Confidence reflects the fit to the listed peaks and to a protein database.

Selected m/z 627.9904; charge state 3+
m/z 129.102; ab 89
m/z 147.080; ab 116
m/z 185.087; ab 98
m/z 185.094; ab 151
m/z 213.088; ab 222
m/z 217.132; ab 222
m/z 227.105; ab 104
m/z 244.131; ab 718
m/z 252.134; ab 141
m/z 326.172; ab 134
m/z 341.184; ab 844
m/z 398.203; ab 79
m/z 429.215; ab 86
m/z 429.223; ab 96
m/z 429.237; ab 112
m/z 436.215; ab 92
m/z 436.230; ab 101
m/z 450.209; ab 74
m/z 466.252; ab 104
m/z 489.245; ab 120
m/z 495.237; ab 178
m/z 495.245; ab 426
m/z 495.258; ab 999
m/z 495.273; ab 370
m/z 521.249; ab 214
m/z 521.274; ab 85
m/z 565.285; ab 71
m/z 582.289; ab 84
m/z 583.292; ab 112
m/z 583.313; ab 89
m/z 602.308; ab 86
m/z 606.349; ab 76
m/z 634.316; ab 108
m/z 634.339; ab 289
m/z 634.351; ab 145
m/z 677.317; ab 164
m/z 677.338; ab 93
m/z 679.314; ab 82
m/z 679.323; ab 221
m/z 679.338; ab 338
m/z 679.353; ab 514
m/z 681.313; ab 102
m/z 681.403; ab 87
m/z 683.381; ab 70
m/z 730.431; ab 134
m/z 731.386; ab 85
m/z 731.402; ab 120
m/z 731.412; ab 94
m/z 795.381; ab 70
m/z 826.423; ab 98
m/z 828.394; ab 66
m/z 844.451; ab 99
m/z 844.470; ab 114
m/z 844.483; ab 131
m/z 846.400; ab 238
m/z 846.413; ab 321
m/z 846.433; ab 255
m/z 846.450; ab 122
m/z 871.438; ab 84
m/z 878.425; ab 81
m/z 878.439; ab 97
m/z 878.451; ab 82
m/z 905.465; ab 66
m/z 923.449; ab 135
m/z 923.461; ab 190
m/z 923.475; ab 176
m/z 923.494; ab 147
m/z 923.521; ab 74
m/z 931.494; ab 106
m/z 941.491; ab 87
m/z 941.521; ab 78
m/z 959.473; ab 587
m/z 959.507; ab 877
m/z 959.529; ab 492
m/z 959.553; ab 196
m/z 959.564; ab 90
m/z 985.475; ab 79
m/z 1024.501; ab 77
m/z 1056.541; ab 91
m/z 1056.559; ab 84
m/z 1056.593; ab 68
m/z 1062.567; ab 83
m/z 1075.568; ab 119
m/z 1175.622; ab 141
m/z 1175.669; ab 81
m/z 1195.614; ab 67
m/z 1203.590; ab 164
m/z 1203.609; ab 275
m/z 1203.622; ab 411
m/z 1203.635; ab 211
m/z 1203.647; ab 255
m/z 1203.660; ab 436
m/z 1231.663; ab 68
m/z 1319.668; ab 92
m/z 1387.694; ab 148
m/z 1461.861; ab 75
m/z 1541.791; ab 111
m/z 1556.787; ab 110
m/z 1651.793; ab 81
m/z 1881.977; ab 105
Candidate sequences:
1) DPLPAHSGALPFPSPGPPQ (prob. 99%)
PTMs: none
Formula: C87H128N22O25
Monoisotopic mass: 1880.9421 Da
Share of listed intensity explained: 40%
Backbone bonds with an ion: 11 of 18
Source protein: Tyrosine-protein phosphatase non-receptor type 23 (PTPN23, Q9H3S7)
Interpreted peaks:
- 185.09: a2
- 213.09: b2
- 227.11: y2-NH3
- 244.13: y2
- 252.13: int(PGP)
- 326.17: b3
- 341.18: y3
- 398.20: y4
- 429.22: int(PFPS)
- 450.21: int(PAHSG)
- 495.26: y5
- 521.25: int(PAHSGA)
- 582.29: y6
- 583.29: int(PFPSPG)
- 602.31: b12^2
- 679.34: y7
- 826.42: y8
- 828.39: b9-H2O
- 846.41: b9
- 905.47: y9-H2O
- 923.46: y9
- 941.49: b10-H2O
- 959.51: b10
- 1056.54: b11
- 1175.62: a12
- 1203.62: b12
- 1387.69: b14
- 1541.79: b16
- 1556.79: y16

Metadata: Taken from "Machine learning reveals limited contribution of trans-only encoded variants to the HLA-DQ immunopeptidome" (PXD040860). Biological source: Homo sapiens. Experimental condition: run type: fraction series; strain: IHW09090; material: HLA-homozygous B lymphoblastoid cells; medium: RPMI with 15% fetal bovine serum and sodium pyruvate; extract: HLA-DQ-bound peptides (SPVL3 antibody affinity eluate); fraction: RP-HPLC fraction 22. The experiment did not involve protease digestion of the sample. Spectrometer: TripleTOF 5600.